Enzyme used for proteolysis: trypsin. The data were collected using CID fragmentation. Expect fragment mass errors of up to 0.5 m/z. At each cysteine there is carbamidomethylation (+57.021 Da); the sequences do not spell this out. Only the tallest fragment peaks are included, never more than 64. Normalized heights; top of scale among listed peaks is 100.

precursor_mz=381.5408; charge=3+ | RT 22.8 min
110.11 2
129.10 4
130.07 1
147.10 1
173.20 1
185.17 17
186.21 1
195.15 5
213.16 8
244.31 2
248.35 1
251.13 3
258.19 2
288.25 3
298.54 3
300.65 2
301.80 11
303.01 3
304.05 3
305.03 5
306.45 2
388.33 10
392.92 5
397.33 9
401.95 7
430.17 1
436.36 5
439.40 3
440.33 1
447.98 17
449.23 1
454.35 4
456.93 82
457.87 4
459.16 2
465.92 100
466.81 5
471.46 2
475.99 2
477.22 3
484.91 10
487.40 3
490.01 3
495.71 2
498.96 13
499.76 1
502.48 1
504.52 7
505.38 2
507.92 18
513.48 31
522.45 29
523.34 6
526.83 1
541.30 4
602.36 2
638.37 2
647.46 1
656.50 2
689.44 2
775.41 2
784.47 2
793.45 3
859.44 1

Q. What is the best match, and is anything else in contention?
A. VLHHDSLGHK
Est. probability: 99%
Other candidates: nothing close

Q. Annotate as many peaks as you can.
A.
mz,ion
110.11,immonium H
129.10,y1-H2O
185.17,a2
195.15,b2-H2O
213.16,b2
301.80,b5^2
388.33,y7-H2O^2
397.33,y7^2
401.95,b7^2
436.36,y4-H2O
454.35,y4
456.93,y8-H2O^2
465.92,y8^2
487.40,b4
498.96,b9^2
513.48,y9-H2O^2
522.45,y9^2
541.30,y5
602.36,b5
656.50,y6
793.45,y7
859.44,b8

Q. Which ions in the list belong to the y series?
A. y4, y5, y6, y7, y8 and y9.

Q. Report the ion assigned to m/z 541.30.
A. The ion observed at m/z 541.30 is y5. It represents the last 5 residues (SLGHK), charge 1+.